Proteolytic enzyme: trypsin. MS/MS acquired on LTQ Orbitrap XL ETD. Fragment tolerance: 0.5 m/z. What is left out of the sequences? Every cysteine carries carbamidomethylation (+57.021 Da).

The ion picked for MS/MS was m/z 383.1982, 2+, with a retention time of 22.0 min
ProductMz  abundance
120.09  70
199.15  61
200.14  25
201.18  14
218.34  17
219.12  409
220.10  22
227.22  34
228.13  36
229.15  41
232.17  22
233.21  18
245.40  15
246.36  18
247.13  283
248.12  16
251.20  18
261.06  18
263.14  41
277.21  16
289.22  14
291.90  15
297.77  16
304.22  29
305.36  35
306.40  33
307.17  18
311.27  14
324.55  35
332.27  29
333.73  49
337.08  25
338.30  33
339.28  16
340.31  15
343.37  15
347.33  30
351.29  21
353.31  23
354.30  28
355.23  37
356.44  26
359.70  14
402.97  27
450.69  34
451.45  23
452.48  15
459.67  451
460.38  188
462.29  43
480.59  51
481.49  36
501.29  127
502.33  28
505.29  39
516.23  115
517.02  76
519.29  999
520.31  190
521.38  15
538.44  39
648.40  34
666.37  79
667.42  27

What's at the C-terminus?
Arginine (R).

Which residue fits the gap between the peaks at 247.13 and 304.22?
Measured gap 57.09 versus residue mass 57.02: a match to glycine (G).

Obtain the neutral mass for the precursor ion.
That works out to 764.382 Da: (m/z − 1.00728) × 2.

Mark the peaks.
232.17 (y2) | 462.29 (y4) | 519.29 (y5) | 666.37 (y6) | 247.13 (b2) | 304.22 (b3) | 501.29 (y5-H2O) | 648.40 (y6-H2O) | 229.15 (b2-H2O) | 516.23 (b5-H2O) | 219.12 (a2) | 120.09 (imm. F) | 520.31 (y5 iso1) | 667.42 (y6 iso1)

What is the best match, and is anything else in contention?
- VFGTEGR (prob. 90%)

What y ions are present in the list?
y2, y4, y5 and y6.